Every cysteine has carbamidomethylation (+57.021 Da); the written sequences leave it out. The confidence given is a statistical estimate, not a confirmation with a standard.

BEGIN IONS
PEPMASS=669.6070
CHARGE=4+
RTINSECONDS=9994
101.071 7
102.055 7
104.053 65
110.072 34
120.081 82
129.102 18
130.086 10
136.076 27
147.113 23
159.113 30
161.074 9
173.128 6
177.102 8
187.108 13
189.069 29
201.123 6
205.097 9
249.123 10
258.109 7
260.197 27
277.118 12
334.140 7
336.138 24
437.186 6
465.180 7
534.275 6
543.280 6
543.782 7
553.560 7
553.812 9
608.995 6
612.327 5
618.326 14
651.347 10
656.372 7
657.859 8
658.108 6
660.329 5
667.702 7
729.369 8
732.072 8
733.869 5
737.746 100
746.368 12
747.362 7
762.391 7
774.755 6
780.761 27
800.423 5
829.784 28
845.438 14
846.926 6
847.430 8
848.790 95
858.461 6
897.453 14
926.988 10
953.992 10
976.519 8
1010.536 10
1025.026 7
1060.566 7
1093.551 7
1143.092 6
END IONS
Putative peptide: MGFEPLAYRGLETGSREVVSHVIK (0.90)
Theoretical neutral mass: 2674.3901 Da; Error: +3.3 ppm; Matched intensity: 71%; Source protein: 4-hydroxyphenylpyruvate dioxygenase (HPD, P32754); Protein positions: 40-63; Taxon: Homo sapiens
Peaks accounted for: y20^3+ 737.746, y23^3+ 848.790, imm(F) 120.081, imm(M) 104.053, imm(H) 110.072, int. VS-CO 159.113, b2 189.069, y22^3+ 829.784, y21^3+ 780.761, imm(Y) 136.076, y2 260.197, b3 336.138, y1 147.113, y1-H2O 129.102, int. VS 187.108, int. FE 277.118, y1-NH3 130.086, int. FE-CO 249.123, int. GF 205.097, a2 161.074, int. GF-CO 177.102, int. GFE 334.140, y12^2+ 656.372, b4 465.180, y18^3+ 667.702, imm(E) 102.055, a4 437.186

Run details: The sample was taken from Homo sapiens. Recorded for this sample: method: Q Exactive, LC-MS/MS. Protease used: trypsin. Fragmentation used: HCD.